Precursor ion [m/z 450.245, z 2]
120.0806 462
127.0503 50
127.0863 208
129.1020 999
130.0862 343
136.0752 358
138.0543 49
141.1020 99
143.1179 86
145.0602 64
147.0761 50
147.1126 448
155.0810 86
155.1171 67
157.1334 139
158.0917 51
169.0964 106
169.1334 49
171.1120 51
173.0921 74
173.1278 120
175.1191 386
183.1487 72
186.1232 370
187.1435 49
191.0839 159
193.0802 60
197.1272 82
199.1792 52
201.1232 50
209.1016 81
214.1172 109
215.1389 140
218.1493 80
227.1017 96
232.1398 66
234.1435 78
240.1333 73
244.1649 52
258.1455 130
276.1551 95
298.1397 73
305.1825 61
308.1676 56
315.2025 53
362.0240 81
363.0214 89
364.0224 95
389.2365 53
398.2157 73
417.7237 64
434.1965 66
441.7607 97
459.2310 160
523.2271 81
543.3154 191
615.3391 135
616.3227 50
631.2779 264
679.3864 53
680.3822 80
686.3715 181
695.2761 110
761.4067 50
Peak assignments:
147.11,y1
276.16,y2
389.24,y3
615.34,y5
308.17,y5(2+)
686.37,y6
214.12,b2
129.10,y1-H2O
130.09,y1-NH3
258.15,y2-H2O
186.12,a2
298.14,int APE
Possible identities:
  NVAPEIEK	fairly high, 95%
Modifications: none
Chemical formula: C39H66N10O14
Intensity explained: 35%
Cleavages seen: 5 of 7
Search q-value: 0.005
Order not shown by the fragments: N1-V2, P4-E5

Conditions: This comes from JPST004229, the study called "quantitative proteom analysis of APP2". Source species: Arabidopsis thaliana. The digestion used trypsin. The instrument was Orbitrap Exploris 480, and the fragmentation method was HCD.